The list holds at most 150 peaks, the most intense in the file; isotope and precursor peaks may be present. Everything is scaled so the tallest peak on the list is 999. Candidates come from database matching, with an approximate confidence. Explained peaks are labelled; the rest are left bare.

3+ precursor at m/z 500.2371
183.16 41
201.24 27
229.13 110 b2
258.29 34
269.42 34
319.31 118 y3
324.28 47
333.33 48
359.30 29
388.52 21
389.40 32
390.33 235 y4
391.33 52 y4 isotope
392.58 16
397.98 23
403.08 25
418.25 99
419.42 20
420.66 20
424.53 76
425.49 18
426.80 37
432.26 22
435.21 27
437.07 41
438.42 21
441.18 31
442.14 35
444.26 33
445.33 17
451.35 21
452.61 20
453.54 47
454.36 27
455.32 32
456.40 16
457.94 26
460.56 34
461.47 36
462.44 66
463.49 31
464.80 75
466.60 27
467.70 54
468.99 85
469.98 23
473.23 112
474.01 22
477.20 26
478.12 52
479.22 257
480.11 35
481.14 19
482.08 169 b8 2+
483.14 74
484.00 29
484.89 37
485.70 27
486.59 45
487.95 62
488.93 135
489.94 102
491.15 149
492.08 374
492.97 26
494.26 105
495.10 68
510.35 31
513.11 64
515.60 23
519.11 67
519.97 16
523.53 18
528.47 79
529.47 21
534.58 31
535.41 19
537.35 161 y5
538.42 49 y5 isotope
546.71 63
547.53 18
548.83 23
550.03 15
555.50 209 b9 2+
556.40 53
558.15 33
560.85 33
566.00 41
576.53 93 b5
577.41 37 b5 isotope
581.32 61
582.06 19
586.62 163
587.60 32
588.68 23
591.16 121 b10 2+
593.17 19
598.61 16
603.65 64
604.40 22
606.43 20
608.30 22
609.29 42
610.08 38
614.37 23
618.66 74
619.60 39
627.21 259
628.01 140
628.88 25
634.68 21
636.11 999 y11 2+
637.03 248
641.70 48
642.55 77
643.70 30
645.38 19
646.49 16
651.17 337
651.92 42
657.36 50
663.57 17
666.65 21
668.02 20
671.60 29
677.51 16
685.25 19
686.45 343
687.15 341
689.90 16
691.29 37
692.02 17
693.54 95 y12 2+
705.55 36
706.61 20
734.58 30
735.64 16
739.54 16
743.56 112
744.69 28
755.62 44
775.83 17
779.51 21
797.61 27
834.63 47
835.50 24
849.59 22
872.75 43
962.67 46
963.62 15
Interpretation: LDPHIEEQM(ox)ASGR
Probability correct: 99%
Mods: oxidation on M9
Elemental formula: C61H99N19O23S
Error: +0.9 ppm
Intensity explained: 25%
Bond coverage: 6 of 12
Taxon: Selaginella moellendorffii
Observed mass: 1497.689 Da
Order taken from the database: P3-I5, E6-Q8, S11-R13

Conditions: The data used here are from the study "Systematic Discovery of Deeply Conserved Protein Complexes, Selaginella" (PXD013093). Derived from Selaginella moellendorffii. Conditions of this sample: run type: fraction series; material: green tissue; extract: native protein extract, size exclusion chromatography; fraction: SEC fraction 12. The protease used was trypsin. The measurements were made on Orbitrap Fusion Lumos. Fragment m/z values are accurate only to about 0.5.